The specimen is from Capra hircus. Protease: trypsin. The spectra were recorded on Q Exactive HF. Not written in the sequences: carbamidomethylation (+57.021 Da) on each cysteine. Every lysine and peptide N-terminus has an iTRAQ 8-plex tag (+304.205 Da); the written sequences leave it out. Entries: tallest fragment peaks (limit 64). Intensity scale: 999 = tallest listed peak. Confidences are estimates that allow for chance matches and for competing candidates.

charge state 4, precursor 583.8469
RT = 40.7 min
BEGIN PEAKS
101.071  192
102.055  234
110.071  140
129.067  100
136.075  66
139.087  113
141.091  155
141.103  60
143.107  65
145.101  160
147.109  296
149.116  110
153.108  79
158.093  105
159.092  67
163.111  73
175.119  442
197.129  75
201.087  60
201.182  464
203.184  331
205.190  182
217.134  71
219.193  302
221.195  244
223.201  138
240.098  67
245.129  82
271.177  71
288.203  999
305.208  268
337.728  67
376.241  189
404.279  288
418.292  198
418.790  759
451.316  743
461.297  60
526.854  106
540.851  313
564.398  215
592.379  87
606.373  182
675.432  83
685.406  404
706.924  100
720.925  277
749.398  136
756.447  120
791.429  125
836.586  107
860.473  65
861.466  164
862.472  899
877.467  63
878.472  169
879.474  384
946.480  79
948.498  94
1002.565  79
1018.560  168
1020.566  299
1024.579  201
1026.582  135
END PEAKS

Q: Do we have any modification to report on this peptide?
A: No, none.

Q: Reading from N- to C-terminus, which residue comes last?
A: It is lysine (K).

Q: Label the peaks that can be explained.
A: b_2++ = 418.790, y_1+ = 451.316, b_7++ = 685.406, b_4++ = 540.851, b_1+ = 404.279, b_8++ = 720.925, imm. E = 102.055, y_2+ = 564.398, imm. Q = 101.071, b_5++ = 606.373, b_9++ = 756.447, b_2+ = 836.586, y_3-NH3+ = 675.432

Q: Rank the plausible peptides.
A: VKPFMTGAAEQIK
Estimated confidence: secure, 99%

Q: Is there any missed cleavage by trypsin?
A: No missed cleavages.

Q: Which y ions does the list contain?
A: y1 and y2.

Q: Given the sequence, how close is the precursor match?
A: Computed m/z 583.8511, giving -7.2 ppm error.

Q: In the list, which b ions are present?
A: b1, b2, b4, b5, b7, b8 and b9.